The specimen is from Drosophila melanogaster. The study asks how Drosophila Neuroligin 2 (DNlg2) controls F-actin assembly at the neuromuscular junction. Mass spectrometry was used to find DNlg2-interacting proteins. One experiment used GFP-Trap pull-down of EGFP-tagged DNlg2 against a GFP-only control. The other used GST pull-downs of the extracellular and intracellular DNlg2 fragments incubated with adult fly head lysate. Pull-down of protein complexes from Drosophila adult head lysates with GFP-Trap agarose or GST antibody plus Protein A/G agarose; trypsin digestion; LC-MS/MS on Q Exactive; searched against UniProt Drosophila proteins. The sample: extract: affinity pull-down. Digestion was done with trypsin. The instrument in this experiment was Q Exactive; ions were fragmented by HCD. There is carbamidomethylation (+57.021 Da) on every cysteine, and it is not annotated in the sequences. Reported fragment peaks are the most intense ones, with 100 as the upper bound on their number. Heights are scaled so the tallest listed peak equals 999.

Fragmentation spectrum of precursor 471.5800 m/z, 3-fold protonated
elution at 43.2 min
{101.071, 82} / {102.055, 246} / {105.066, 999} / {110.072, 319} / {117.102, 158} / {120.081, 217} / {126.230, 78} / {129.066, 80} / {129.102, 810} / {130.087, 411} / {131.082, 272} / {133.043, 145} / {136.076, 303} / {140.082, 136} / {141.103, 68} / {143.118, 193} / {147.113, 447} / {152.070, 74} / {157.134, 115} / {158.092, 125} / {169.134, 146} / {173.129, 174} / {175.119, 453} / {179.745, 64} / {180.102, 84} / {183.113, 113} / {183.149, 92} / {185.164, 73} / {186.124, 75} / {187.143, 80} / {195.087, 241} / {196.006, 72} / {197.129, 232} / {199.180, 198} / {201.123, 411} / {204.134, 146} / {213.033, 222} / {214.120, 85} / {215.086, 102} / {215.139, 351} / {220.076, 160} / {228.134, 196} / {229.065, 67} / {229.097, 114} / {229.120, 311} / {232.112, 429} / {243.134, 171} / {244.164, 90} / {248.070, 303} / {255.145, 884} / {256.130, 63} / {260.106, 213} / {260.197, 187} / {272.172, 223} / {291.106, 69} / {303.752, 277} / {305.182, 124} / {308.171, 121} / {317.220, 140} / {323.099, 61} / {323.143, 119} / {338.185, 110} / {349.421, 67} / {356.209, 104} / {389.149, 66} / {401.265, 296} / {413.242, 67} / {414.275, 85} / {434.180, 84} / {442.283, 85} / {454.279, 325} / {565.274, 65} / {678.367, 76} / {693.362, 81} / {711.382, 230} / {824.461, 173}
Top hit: SCVELLEQHGIK [99%]
Chemical formula: C60H101N17O20S | Calculated monoisotopic mass: 1411.7129 Da | Precursor mass error: +3.7 ppm | Bond coverage: 7 of 11 | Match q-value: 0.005 | Protein: GH03305p (Phgdh, Q9VKI8) | Neutral mass: 1411.718 Da | Order taken from the database: S1-C2, V3-L5, E7-Q8
What each peak is: 101.071 is imm(Q); 102.055 is imm(E); 110.072 is imm(H); 129.102 is y1-H2O; 130.087 is y1-NH3; 133.043 is imm(C(cam)); 147.113 is y1; 220.076 is a2; 248.070 is b2; 260.197 is y2; 317.220 is y3; 454.279 is y4; 693.362 is y6-H2O; 711.382 is y6; 824.461 is y7